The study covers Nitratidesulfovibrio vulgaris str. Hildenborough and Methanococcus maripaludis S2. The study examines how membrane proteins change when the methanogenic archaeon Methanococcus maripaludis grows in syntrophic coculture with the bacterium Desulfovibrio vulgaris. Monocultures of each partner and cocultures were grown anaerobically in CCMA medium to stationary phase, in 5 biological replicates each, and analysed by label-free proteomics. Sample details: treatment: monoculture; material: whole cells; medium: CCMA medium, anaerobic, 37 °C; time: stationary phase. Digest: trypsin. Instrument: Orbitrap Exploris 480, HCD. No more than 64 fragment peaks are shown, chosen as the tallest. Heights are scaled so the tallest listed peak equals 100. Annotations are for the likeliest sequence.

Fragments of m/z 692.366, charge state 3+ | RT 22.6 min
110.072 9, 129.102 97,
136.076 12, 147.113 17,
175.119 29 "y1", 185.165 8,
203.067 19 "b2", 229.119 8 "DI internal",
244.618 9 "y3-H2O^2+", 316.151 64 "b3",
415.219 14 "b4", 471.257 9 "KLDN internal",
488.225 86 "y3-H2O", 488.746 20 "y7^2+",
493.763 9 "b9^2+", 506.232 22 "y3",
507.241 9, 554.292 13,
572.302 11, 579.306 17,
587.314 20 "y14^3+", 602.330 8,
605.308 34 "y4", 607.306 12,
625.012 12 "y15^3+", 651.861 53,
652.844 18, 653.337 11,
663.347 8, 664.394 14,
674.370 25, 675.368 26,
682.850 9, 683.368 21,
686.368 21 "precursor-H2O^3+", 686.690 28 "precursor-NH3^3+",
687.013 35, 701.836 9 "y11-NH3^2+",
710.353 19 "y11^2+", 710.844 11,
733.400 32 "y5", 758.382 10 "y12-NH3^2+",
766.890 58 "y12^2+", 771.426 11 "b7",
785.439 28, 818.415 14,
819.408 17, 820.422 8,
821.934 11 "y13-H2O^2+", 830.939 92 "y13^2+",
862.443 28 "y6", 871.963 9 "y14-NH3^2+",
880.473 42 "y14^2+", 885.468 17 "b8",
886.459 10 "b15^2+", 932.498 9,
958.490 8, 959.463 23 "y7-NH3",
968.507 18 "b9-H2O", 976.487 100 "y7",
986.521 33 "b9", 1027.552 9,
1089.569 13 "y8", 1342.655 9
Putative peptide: SDIVKLDNTINEKVW(+15.99)ER
Est. probability: 0.90
Next best: none
Modifications: oxidation on W15
Molecular formula: C90H147N25O31
Matched intensity: 63%
Backbone bonds with an ion: 15 of 16
Protein: Large ribosomal subunit protein eL31 (rpl31e, Q6M155)
Taxon: Methanococcus maripaludis
Order not fixed by the main ion series: S1-D2